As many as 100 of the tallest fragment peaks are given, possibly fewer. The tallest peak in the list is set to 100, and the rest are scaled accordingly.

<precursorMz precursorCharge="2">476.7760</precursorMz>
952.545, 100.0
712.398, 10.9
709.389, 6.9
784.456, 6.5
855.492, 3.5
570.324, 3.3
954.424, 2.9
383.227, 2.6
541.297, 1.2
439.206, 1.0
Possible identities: {"PAK(hib)SAPAPK": "90%"}
PTMs: hydroxyisobutyrylation on K3
Elemental formula: C43H73N11O13
Calculated mass: 951.5389 Da
Error: -1.6 ppm
Precursor neutral mass: 951.537 Da
What each peak is:
| m/z | ion |
|---|---|
| 952.545 | p+ |
| 709.389 | b7+ |
| 784.456 | y7+ |
| 855.492 | y8+ |
| 570.324 | y6+ |
| 383.227 | b3+ |
| 541.297 | b5+ |

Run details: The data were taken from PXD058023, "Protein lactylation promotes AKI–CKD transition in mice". The sample material stems from Mus musculus. Recorded for this sample: material: kidney. Proteolysis was carried out with trypsin. The peptides were measured on timsTOF Pro. Multiply charged fragments may be listed at their singly charged m/z, since the data were charge-deconvoluted.